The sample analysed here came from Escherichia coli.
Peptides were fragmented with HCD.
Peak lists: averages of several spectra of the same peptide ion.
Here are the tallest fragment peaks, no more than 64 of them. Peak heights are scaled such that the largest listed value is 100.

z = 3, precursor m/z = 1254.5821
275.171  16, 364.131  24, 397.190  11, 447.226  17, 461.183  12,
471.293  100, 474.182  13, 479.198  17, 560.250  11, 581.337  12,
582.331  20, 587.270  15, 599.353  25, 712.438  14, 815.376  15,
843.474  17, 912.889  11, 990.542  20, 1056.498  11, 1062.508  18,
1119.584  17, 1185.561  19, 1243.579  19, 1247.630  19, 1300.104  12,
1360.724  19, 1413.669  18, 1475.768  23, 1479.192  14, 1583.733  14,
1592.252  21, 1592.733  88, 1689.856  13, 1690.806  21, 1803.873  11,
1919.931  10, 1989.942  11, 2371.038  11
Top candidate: YSMPVPMMNIIN[Deamidated]GGEHADN[Deamidated]NVDIQEFMIQPVGAK
Reliability: tentative
Other contenders: YSMPVPMMNIIN[Deamidated]GGEHADNN[Deamidated]VDIQEFMIQPVGAK (speculative); YSMPVPMMN[Deamidated]IINGGEHADN[Deamidated]NVDIQEFMIQPVGAK (speculative); YSMPVPMMN[Deamidated]IINGGEHADNN[Deamidated]VDIQEFMIQPVGAK (speculative)
Positional isomers that this scan does not fully resolve.
Protein's organism: Escherichia coli
What each peak is, taking the likeliest candidate:
  275.171 y3
  364.131 b3-H2O
  461.183 b4-H2O
  471.293 y5
  474.182 PMMN internal
  479.198 b4
  560.250 b5-H2O
  582.331 y6-NH3
  587.270 PMMNI internal
  599.353 y6
  712.438 y7
  843.474 y8
  990.542 y9
  1119.584 y10
  1185.561 y22^2
  1247.630 y11
  1360.724 y12
  1475.768 y13
  1583.733 y29-H2O^2
  1592.733 y29^2
  1690.806 y31^2
  1803.873 y16
  1989.942 y18